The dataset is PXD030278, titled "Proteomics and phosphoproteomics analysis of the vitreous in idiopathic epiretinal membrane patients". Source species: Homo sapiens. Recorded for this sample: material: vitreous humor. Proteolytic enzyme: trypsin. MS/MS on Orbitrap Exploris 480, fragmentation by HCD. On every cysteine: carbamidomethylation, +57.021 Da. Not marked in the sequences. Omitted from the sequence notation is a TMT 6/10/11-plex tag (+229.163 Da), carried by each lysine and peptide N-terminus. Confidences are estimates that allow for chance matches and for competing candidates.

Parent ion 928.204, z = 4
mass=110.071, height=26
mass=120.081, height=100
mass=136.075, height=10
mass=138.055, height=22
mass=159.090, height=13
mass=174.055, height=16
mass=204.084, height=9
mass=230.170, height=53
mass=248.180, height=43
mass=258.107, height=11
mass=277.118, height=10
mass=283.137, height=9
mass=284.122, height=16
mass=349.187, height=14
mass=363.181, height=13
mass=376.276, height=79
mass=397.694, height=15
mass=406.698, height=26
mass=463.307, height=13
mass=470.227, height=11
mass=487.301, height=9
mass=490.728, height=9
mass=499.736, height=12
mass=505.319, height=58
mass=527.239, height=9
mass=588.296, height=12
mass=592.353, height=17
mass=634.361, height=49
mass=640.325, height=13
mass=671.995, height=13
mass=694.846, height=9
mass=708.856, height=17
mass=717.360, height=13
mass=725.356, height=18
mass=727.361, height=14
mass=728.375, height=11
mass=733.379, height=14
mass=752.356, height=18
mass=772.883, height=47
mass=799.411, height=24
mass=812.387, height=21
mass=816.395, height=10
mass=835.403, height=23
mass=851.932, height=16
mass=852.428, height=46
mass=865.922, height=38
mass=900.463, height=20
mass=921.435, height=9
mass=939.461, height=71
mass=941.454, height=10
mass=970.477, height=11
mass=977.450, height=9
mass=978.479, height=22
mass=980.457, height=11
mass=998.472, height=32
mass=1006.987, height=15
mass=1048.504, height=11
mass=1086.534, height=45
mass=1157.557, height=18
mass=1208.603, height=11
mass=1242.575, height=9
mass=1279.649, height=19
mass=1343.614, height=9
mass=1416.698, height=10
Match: DGWHSWPIAHQWPQGPSAVDAAFSW[+31.9898]EEK (90%)
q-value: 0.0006
Protein: Hemopexin (HPX, P02790)
Fragment annotation:
mz,ion
110.071,Imm-H
120.081,Imm-F
159.090,Imm-W
230.170,whole tag
258.107,DAA internal
283.137,PQG internal
363.181,b4²⁺
376.276,y1
397.694,b5-H2O²⁺
406.698,b5²⁺
470.227,PSAVD internal
487.301,y2-H2O
490.728,b6-H2O²⁺
499.736,b6²⁺
505.319,y2
588.296,b3
634.361,y3
640.325,b9²⁺
708.856,b10²⁺
725.356,b4
733.379,PIAHQW internal
772.883,b11²⁺
812.387,b5
835.403,y4-NH3
852.428,y4
865.922,b12²⁺
939.461,y5
970.477,a6
978.479,b14²⁺
980.457,b6-H2O
998.472,b6
1006.987,b15²⁺
1086.534,y6
1157.557,y7
1208.603,b8
1279.649,b9
1416.698,b10